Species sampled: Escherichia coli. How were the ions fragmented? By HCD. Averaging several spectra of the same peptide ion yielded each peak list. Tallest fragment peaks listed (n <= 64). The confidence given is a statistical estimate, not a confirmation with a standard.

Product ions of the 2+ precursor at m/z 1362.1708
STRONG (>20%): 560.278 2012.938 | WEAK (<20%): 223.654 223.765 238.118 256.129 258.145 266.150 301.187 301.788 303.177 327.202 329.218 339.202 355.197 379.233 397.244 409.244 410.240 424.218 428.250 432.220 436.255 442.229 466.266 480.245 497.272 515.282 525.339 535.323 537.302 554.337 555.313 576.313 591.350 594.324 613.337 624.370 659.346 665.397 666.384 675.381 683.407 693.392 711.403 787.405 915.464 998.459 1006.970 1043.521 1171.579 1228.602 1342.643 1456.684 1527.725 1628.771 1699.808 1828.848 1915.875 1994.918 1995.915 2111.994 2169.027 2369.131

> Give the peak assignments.
303.18 y_2, 432.22 y_3, 560.28 y_4, 659.35 y_5, 787.41 y_6, 915.46 y_7, 1043.52 y_8, 1171.58 y_9, 1228.60 y_10, 1342.64 y_11, 1456.68 y_12, 1527.73 y_13, 1628.77 y_14, 1699.81 y_15, 1828.85 y_16, 1915.88 y_17, 2012.94 y_18, 1006.97 y_18(2+), 2111.99 y_19, 2169.03 y_20, 2369.13 y_22, 256.13 b_3, 355.20 b_4, 442.23 b_5, 555.31 b_6, 711.40 b_8, 1994.92 y_18-H2O, 1995.92 y_18-NH3, 998.46 y_18-NH3(2+), 238.12 b_3-H2O, 424.22 b_5-H2O, 537.30 b_6-H2O, 594.32 b_7-H2O, 693.39 b_8-H2O, 327.20 a_4, 683.41 a_8, 258.15 int(SLG), 397.24 int(PVSL)

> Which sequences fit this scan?
* ASPVSLGVPSEATANNGQQQQVQEQR [99%]

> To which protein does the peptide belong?
Anti-sigma-E factor RseA (rseA, P0AFX7), residues 145 to 170.

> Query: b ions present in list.
b3, b4, b5, b6 and b8.